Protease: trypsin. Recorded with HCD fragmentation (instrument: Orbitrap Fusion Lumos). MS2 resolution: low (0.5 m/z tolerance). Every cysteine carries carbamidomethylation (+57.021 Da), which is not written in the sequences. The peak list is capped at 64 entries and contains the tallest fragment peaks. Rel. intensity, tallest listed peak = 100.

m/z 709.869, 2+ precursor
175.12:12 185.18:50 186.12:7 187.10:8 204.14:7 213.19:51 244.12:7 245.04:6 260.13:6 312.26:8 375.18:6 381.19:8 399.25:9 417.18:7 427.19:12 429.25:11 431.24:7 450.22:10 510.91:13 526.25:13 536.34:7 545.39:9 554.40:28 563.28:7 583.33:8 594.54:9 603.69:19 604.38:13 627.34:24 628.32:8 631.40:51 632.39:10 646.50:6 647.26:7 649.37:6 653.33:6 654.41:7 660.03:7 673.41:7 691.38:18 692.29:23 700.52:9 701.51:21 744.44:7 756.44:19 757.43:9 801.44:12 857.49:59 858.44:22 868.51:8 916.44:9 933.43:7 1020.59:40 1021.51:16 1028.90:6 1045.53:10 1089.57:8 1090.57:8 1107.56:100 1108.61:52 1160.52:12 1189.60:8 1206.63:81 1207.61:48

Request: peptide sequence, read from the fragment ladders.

The precursor sits at m/z 709.869 with charge 2+, so the neutral mass is 1417.723 Da.

We read the y series from the C-terminus, starting from water plus a proton (19.018):
y1 175.12: +156.10 = R
y3 427.19: +252.07 = maybe D + H; order not shown
y4 526.25: +99.06 = V
y5 627.34: +101.09 = T
y6 756.44: +129.10 = E
y7 857.49: +101.05 = T
y8 1020.59: +163.10 = Y
y9 1107.56: +86.97 = S
y10 1206.63: +99.07 = V
Last y -> MH+ (whole peptide): 212.10 = maybe D + P, or L/I + V; order not shown

b-ion ladder, read starting at the N-terminus, from a single proton (1.007):
b2 213.19: +212.18 = maybe D + P, or L/I + V; order not shown
b3 312.26: +99.07 = V
b4 399.25: +86.99 = S

Reading, N- to C-terminus: {212.18}VSYTETV{252.07}R (unresolved stretches are given as masses).

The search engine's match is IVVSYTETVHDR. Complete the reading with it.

212.18 = IV (calculated 212.152)
252.07 = HD (calculated 252.086)
Calculated mass 1417.720 Da; observed 1417.723 Da.

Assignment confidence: 0.99
Labelled peaks: 175.12 (y1), 427.19 (y3), 526.25 (y4), 627.34 (y5), 756.44 (y6), 857.49 (y7), 429.25 (y7(2+)), 1020.59 (y8), 510.91 (y8(2+)), 1107.56 (y9), 554.40 (y9(2+)), 1206.63 (y10), 653.33 (y11(2+)), 213.19 (b2), 312.26 (b3), 399.25 (b4), 1089.57 (y9-18), 1189.60 (y10-17), 381.19 (b4-18), 185.18 (a2), 628.32 (y5 13C), 757.43 (y6 13C), 858.44 (y7 13C), 1021.51 (y8 13C), 1108.61 (y9 13C), 1207.61 (y10 13C)